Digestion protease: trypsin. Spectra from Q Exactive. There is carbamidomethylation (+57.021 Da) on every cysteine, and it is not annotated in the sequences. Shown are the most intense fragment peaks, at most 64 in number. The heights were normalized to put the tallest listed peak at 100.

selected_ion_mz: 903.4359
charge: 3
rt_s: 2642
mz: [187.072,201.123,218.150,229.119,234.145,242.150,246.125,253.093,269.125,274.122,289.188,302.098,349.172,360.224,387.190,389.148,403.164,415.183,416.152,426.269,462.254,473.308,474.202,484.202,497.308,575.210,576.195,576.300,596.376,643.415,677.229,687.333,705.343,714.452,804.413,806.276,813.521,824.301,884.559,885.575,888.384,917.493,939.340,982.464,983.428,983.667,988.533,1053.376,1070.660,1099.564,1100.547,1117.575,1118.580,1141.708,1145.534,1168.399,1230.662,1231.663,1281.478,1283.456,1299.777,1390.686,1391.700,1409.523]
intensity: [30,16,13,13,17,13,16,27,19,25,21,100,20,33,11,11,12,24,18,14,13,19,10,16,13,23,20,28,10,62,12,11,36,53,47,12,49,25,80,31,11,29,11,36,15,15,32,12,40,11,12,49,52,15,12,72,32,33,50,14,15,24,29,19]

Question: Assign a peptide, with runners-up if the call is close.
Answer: DHYCTFNDDIQGTASVAVAGLLAAAK (near certain, 99%)

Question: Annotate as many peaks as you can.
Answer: [(201.12, "y2-NH3"), (218.15, "y2"), (229.12, "int(DI)"), (242.15, "int(IQ)"), (253.09, "b2"), (289.19, "y3"), (360.22, "y4"), (416.15, "b3"), (473.31, "y5"), (576.20, "b4"), (643.42, "y7"), (677.23, "b5"), (714.45, "y8"), (813.52, "y9"), (824.30, "b6"), (884.56, "y10"), (1053.38, "b8"), (1070.66, "y12"), (1141.71, "y13"), (1168.40, "b9"), (1281.48, "b10"), (1299.78, "y15"), (1409.52, "b11")]

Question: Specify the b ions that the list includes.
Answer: b2, b3, b4, b5, b6, b8, b9, b10 and b11.

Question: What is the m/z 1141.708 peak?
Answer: m/z 1141.708 is y13: the last 13 residues (ASVAVAGLLAAAK), charge 1+.

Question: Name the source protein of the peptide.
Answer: Malic enzyme (M514_03287, A0A085NL52), residues 290 to 315; the same sequence is also encoded elsewhere (other genes: 1).

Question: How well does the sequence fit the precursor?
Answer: The theoretical m/z is 903.4377, which gives an error of -2.0 ppm.